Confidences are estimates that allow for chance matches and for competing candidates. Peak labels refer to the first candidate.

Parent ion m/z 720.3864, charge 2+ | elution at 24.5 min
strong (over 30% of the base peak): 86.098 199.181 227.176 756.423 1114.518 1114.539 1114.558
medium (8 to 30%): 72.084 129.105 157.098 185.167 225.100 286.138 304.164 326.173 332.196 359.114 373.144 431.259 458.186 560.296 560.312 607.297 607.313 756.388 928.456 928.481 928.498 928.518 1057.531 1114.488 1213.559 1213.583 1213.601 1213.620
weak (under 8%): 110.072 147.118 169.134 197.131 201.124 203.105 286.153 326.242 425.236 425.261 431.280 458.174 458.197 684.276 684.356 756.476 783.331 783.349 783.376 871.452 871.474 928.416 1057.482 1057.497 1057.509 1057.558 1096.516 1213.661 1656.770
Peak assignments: 332.196: y_3 | 431.259: y_4 | 560.296: y_5 | 756.423: y_7 | 871.452: y_8 | 928.481: y_9 | 1057.509: y_10 | 1114.539: y_11 | 1213.601: y_12 | 607.313: y_12²⁺ | 227.176: b_2 | 326.242: b_3 | 684.356: b_7 | 1096.516: y_11-H2O | 199.181: a_2 | 157.098: int VG | 286.138: int VGE | 326.173: int PVE | 425.236: int PVEV | 86.098: imm L/I
Ranking:
#1 LLVGEGDPVEVGQK (confidence 99%)
Theoretical neutral mass: 1438.7668 Da
Intensity explained: 52%
Cleavages seen: 9 of 13
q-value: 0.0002
Organism: Streptomyces globisporus
Observed mass: 1438.758 Da

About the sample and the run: The sample was taken from Streptomyces globisporus. The proteins were cleaved with trypsin. The mass spectrometer was TripleTOF 5600.